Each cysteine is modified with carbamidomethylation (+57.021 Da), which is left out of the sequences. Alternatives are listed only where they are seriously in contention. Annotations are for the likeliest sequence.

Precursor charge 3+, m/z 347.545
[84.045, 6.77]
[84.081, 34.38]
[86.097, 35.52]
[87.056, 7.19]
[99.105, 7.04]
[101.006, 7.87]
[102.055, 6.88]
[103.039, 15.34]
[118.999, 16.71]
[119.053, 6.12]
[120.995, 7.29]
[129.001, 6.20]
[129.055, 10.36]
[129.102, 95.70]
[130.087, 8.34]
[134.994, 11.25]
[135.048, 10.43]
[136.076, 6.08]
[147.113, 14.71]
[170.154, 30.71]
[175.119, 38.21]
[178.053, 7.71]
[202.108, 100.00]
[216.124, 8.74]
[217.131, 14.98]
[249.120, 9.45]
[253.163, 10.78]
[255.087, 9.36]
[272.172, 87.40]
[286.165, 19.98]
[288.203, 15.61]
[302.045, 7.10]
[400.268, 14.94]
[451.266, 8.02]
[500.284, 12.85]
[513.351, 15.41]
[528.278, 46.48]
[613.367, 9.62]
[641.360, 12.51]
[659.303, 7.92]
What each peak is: 175.119 (y1), 272.172 (y2), 400.268 (y3), 513.351 (y4), 528.278 (b4), 641.360 (b5), 253.163 (b2-17), 500.284 (a4), 613.367 (a5), 84.045 (imm(E-18)), 84.081 (imm(K-17)), 86.097 (imm(L/I)), 102.055 (imm(E))
Candidate: LREELKPR, almost certain
Modifications: none | Molecular formula: C45H81N15O13 | Calculated monoisotopic mass: 1039.6138 Da | Explained intensity: 41% | Cleavages seen: 4 of 7 | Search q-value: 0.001 | Source protein: Ribosome biogenesis protein SLX9 (SLX9, P53251) | Position in protein: 96-103 | Taxon: Saccharomyces cerevisiae | Measured neutral mass: 1039.613 Da | Residues whose order the peaks leave open: L1-E4

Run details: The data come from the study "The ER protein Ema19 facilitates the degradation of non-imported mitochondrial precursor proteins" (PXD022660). The study covers Chlamydomonas reinhardtii and Saccharomyces cerevisiae. Experimental condition: material: cell lysate; medium: full medium with 2% glucose; extract: GFP-Trap co-immunoprecipitation, on-bead tryptic digest. The enzyme used for digestion was trypsin. These spectra were measured on Q Exactive HF. Charge deconvolution was applied to those fragments whose charge was readable.